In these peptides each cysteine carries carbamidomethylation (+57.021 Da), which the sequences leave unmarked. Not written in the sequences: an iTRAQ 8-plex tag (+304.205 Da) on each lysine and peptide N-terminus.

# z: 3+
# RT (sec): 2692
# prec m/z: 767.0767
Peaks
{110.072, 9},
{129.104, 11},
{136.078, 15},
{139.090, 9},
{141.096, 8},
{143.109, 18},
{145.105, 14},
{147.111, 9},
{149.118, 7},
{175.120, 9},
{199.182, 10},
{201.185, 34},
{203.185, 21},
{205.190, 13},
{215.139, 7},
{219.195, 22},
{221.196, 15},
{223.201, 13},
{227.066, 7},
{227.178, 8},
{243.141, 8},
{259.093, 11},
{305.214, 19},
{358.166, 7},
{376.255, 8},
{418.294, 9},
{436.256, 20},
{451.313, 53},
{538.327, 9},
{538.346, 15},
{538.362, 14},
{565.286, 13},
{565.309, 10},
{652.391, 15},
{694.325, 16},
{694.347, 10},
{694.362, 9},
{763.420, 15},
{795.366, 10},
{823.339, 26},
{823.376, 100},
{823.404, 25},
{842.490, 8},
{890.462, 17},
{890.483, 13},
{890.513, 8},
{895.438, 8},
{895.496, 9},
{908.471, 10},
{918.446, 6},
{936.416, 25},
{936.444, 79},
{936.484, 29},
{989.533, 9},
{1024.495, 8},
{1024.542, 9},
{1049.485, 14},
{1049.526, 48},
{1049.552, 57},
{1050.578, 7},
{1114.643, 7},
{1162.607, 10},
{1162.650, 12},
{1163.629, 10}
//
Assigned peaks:
451.31  y1 +K
538.35  y2 +S
652.39  y3 +N
895.50  y5 +DQ
436.26  b1 +M
565.29  b2 +E
694.35  b3 +E
823.38  b4 +E
936.48  b5 +I
1049.55  b6 +L
1162.65  b7 +L
763.42  y4-NH3
918.45  b5-H2O
908.47  a5
305.21  intact tag
Match: MEEEILLLEDQNSK
Confidence in the match: 0.99
Elemental formula: C85[13C]14H167N23[15N]2O34S
Calculated mass: 2298.2238 Da
Precursor mass error: -6.8 ppm
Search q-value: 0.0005
From protein: Myosin heavy chain 10 (MYH10, A0ABI7Z1Y0)
Location: 1004-1017
Species: Felis catus

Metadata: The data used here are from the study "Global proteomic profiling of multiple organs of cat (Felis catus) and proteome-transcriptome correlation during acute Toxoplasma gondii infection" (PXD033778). Sample origin: Felis catus. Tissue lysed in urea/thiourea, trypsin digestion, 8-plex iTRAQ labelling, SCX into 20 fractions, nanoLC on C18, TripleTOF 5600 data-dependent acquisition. Experimental condition: time: 7 days post-infection. Proteins were proteolysed with trypsin. Instrument | TripleTOF 5600.